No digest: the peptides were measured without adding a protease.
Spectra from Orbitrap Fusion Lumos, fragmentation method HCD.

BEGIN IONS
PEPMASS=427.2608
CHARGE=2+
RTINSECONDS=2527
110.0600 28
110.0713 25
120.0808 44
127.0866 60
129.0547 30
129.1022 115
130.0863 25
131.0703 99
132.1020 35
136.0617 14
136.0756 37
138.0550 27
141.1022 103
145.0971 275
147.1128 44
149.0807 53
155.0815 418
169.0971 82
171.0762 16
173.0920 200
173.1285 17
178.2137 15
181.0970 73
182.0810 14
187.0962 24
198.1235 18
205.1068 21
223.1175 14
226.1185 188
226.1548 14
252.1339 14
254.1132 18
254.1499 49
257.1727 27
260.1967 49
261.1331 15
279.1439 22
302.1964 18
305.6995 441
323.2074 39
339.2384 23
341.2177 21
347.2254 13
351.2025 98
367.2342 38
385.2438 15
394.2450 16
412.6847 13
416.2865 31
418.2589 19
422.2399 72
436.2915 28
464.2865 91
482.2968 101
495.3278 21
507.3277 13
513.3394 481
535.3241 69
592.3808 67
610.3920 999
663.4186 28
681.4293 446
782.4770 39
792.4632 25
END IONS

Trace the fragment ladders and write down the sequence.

The neutral mass calculated from the precursor m/z 427.2608 and charge 2+ is 852.507 Da.

y series, read from the C-terminus, beginning at water plus a proton (19.018):
y1 147.1128: +128.0950 = K
y2 260.1967: +113.0839 = L/I
y(n) 416.2865: +156.0898 = maybe R, or G + V; order not shown
y(n) 513.3394: +97.0529 = P
y(n) 610.3920: +97.0526 = P
y(n) 681.4293: +71.0373 = A
y(n) 782.4770: +101.0477 = T
Delta mass, final y ion to intact peptide (MH+): 71.04 = A

That gives ATAPP[gap 156.0898]LK; these steps do not settle the rest. Any L could be I.

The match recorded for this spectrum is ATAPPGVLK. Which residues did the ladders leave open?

The gap of 156.0898 is GV, calculated 156.090.
Peptide mass: 852.507 Da (calculated).

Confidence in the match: firm
Ions assigned: 129.1022: y1-H2O | 130.0863: y1-NH3 | 141.1022: int AP-CO | 145.0971: a2 | 147.1128: y1 | 155.0815: b2-H2O | 169.0971: int AP | 173.0920: b2 | 226.1185: b3-H2O | 252.1339: int PPG | 254.1499: int PGV | 257.1727: y5²⁺ | 260.1967: y2 | 305.6995: y6²⁺ | 341.2177: y7²⁺ | 351.2025: int PPGV | 367.2342: int PGVL | 416.2865: y4 | 418.2589: precursor-H2O²⁺ | 464.2865: int PPGVL | 513.3394: y5 | 610.3920: y6 | 681.4293: y7 | 782.4770: y8